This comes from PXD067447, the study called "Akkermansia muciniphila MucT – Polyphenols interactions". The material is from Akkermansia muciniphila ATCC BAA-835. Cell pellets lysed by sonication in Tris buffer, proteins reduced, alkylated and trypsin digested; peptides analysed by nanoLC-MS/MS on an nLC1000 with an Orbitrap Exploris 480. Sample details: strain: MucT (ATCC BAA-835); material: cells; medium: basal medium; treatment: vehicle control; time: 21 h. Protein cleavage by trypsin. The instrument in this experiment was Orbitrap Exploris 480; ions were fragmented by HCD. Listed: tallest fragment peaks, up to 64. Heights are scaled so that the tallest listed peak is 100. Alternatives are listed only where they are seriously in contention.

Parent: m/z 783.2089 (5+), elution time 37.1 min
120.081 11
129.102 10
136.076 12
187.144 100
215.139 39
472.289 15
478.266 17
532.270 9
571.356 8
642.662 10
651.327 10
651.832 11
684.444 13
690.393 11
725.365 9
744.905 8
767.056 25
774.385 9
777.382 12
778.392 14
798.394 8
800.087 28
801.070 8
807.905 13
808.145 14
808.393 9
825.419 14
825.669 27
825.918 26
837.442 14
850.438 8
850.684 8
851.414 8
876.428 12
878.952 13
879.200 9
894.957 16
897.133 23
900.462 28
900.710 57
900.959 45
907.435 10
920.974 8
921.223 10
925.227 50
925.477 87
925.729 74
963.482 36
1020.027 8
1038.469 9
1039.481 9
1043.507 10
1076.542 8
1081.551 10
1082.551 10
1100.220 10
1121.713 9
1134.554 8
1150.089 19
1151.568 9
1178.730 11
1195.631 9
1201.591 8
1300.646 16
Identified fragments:
y13^2+ 744.905
y15^2+ +GQ 837.442
y16^2+ +D 894.957
y17^2+ +H 963.482
y17^3+ 642.662
y18^2+ +L 1020.027
y20^2+ +PY 1150.089
y20^3+ 767.056
y21^3+ +V 800.087
y29^3+ 1076.542
y30^3+ +A 1100.220
b2 +TI 215.139
a2 187.144
immonium Y 136.076
Candidate: TIVSNVAGTTRDAIDVPYLHDGQPYVLIDTAGMRPR
ID confidence: 0.90
Theoretical neutral mass: 3911.0000 Da
Cleavages seen: 10 of 35
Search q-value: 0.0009
Source protein: GTPase Der (der, B2UMV5)
Location: 215-250
Taxon: Akkermansia muciniphila
Neutral mass: 3911.008 Da
Another precursor seems to contribute: SGDQGPLNIIVSPLR, charge 2, m/z 783.44; its peaks: y4 472.289, y5 571.356, y6 684.444, y11 1178.730